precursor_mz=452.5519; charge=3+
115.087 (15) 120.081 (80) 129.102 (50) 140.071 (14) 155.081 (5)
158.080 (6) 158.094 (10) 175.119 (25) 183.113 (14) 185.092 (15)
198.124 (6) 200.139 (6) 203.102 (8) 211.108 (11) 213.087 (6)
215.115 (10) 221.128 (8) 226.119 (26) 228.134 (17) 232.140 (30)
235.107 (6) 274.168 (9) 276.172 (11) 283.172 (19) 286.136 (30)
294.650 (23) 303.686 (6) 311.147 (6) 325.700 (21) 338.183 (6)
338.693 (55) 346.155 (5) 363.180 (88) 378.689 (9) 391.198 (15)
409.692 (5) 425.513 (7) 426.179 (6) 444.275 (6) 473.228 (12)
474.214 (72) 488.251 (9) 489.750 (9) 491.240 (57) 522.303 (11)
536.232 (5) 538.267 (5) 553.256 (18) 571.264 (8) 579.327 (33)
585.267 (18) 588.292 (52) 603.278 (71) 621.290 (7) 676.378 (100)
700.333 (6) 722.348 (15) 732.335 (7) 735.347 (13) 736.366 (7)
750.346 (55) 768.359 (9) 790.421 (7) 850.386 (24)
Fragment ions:
175.119,y1 +R
232.140,y2 +G
363.180,y3 +M
491.240,y4 +Q
588.292,y5 +P
294.650,y5^2
850.386,y7 +DF
489.750,y8^2 +K
621.290,b5
311.147,b5^2
768.359,b6 +F
158.094,y1-NH3
215.115,y2-NH3
346.155,y3-NH3
473.228,y4-H2O
474.214,y4-NH3
571.264,y5-NH3
286.136,y5-NH3^2
213.087,b2-H2O
488.251,b4-H2O
603.278,b5-H2O
750.346,b6-H2O
203.102,a2
198.124,PQ-CO internal
226.119,PQ internal
276.172,FK internal
391.198,FKD internal
538.267,FKDF internal
120.081,F immonium
Peptide candidates:
- ETFKDFPQMGR	confident, 99%
Calculated mass: 1354.6340 Da
Precursor mass error: -0.1 ppm
Explained intensity: 58%
Cleavages seen: 8 of 10
Precursor neutral mass: 1354.634 Da
Order not shown by the fragments: E1-F3

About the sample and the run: The sample material stems from Homo sapiens. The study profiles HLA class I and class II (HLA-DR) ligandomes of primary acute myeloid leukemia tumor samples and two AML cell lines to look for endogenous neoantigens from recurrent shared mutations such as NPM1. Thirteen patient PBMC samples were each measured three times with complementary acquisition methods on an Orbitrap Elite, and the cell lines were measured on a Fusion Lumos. The sample: clinical group: acute myeloid leukemia; extract: HLA-bound peptides (immunoprecipitation). Note that the peptides were measured with no protease digestion. The experiment used HCD for fragmentation.